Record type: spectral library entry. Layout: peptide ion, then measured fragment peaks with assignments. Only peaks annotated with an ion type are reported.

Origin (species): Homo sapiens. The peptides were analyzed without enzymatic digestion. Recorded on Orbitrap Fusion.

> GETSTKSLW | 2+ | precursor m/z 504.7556
102.055|205 [immonium E]
159.077|999 [a(2)]
159.092|298 [immonium W]
187.072|771 [b(2)]
205.098|782 [y(1)]
288.119|128 [b(3)]
299.172|100 [int STK-H2O]
317.183|155 [int STK]
318.182|99 [y(2)]
329.219|87 [int KSL]
404.214|146 [int STKS]
533.309|350 [y(4)]
634.357|401 [y(5)]
673.318|209 [b(7)-H2O]
691.330|147 [b(7)]
721.389|343 [y(6)]
786.405|167 [b(8)-H2O]
822.438|280 [y(7)]
Conf.: 99%

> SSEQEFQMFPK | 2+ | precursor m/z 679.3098
101.070|86 [immonium Q]
102.055|267 [immonium E]
120.081|154 [immonium F]
129.102|85 [y(1)-H2O]
130.086|46 [y(1)-NH3]
147.077|224 [a(2)]
147.113|164 [y(1)]
157.061|166 [b(2)-H2O]
175.072|142 [b(2)]
189.087|67 [int SE-CO]
199.071|93 [int SE-H2O]
217.082|80 [int SE]
226.156|183 [y(2)-H2O]
240.098|264 [int EQ-H2O]
244.166|999 [y(2)]
245.129|39 [int FP]
258.109|198 [int EQ]
260.107|70 [int QM]
276.135|245 [int FQ]
286.104|235 [b(3)-H2O]
304.114|43 [b(3)]
387.168|138 [int QEF-H2O]
391.235|456 [y(3)]
405.177|245 [int QEF]
407.175|228 [int FQM]
432.174|57 [b(4)]
518.750|73 [y(8)-H2O^2+]
522.275|237 [y(4)]
533.237|41 [int QEFQ]
536.217|122 [int EFQM]
561.214|57 [b(5)]
633.307|162 [y(5)-NH3]
650.335|223 [y(5)]
780.375|41 [y(6)-NH3]
797.402|637 [y(6)]
908.436|82 [y(7)-H2O]
926.446|565 [y(7)]
1037.481|225 [y(8)-NH3]
1054.504|254 [y(8)]
1165.534|44 [y(9)-H2O]
1183.549|98 [y(9)]
Conf.: 99%

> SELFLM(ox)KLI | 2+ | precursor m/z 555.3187
120.081|227 [immonium F]
132.102|129 [y(1)]
189.087|711 [a(2)]
217.082|999 [b(2)]
312.156|51 [b(3)-H2O]
330.166|287 [b(3)]
373.281|261 [y(3)]
374.244|97 [int LFL]
389.222|378 [int LM(ox)K]
408.196|206 [int FLM(ox)]
456.318|48 [y(4)-CH4SO]
459.225|46 [b(4)-H2O]
477.235|70 [b(4)]
502.306|169 [y(4)-H2O]
520.317|152 [y(4)]
521.281|129 [int LFLM(ox)]
536.291|107 [int FLM(ox)K]
569.403|72 [y(5)-CH4SO]
633.401|170 [y(5)]
716.471|108 [y(6)-CH4SO]
737.355|44 [b(6)]
780.470|187 [y(6)]
829.555|76 [y(7)-CH4SO]
893.553|75 [y(7)]
914.535|59 [b(8)-CH4SO]
978.532|61 [b(8)]
Conf.: 99%

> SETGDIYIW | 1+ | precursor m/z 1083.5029
189.087|101 [a(2)]
205.097|100 [y(1)]
217.082|293 [b(2)]
256.094|66 [int TGD-H2O]
274.104|950 [int TGD]
286.140|163 [int GDI]
318.130|200 [b(3)]
318.182|71 [y(2)]
357.141|104 [b(4)-H2O]
387.188|161 [int TGDI]
403.146|106 [int ETGD]
449.205|100 [int GDIY]
472.168|999 [b(5)-H2O]
490.178|506 [b(5)]
575.267|206 [a(6)]
585.252|432 [b(6)-H2O]
603.264|249 [b(6)]
738.336|51 [a(7)]
748.313|190 [b(7)-H2O]
766.325|167 [b(7)]
Conf.: 99%

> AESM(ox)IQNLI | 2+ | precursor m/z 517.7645
102.055|341 [immonium E]
132.102|869 [y(1)]
173.092|735 [a(2)]
201.087|726 [b(2)]
245.186|233 [y(2)]
270.109|352 [b(3)-H2O]
288.120|285 [b(3)]
348.159|399 [int SM(ox)I]
356.193|422 [int IQN]
389.187|166 [int M(ox)IQ]
417.145|857 [b(4)-H2O]
435.155|999 [b(4)]
469.280|230 [y(4)-H2O]
476.218|350 [int SM(ox)IQ]
484.240|260 [b(5)-CH4SO]
520.244|908 [a(5)]
530.229|340 [b(5)-H2O]
548.239|806 [b(5)]
612.301|205 [b(6)-CH4SO]
658.288|172 [b(6)-H2O]
676.299|427 [b(6)]
726.343|427 [b(7)-CH4SO]
772.330|220 [b(7)-H2O]
773.315|313 [b(7)-NH3]
790.341|471 [b(7)]
Conf.: 99%